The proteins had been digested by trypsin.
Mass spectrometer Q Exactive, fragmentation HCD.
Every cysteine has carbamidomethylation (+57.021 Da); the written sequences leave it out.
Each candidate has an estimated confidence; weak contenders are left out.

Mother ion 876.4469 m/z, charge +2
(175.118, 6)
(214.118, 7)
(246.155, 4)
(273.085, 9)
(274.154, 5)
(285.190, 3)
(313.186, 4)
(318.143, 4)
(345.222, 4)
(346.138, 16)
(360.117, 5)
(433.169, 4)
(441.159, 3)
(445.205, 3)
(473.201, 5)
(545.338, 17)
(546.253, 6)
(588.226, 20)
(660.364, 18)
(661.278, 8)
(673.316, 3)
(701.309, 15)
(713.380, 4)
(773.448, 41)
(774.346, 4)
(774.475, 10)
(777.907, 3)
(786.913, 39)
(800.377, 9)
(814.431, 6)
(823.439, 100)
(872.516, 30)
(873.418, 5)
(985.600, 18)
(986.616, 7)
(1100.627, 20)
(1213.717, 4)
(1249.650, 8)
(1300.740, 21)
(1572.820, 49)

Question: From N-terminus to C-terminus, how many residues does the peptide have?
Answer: Peptide length = 15 residues.

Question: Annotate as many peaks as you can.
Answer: 175.118 y1, 246.155 y2, 345.222 y3, 545.338 y5, 660.364 y6, 773.448 y7, 872.516 y8, 985.600 y9, 1100.627 y10, 1213.717 y11, 1300.740 y12

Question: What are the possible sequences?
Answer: [+42.0106]-MYDSLDLVIDSIVAR (99%)